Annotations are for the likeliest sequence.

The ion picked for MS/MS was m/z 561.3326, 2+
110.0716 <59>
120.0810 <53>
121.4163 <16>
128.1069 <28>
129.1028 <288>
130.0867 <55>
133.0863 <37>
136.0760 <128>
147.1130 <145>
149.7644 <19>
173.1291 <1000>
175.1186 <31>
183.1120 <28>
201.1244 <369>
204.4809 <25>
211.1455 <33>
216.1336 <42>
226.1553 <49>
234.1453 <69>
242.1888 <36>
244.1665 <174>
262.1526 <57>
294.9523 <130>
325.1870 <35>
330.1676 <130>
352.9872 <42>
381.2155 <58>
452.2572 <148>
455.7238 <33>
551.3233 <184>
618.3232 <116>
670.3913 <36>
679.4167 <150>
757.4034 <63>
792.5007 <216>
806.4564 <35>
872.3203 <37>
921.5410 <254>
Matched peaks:
y1 +K	147.1130
y2 +S	234.1453
y3 +F	381.2155
y4 +A	452.2572
y5 +V	551.3233
y6 +K	679.4167
y7 +L	792.5007
y8 +E	921.5410
b2 +SL	201.1244
b3 +E	330.1676
y1-H2O	129.1028
y1-NH3	130.0867
y2-H2O	216.1336
b2-H2O	183.1120
a2	173.1291
int. LK	242.1888
imm(F)	120.0810
Match: SLELKVAFSK (secure)
Mass error: +1.3 ppm
Protein match: Glutathione S-transferase C-terminal domain-containing protein (GSTCD, Q8NEC7)
Position in protein: 236-245
Protein's organism: Homo sapiens

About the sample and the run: Source organism: Homo sapiens. The peptides come from proteins digested with trypsin. Acquired with HCD fragmentation.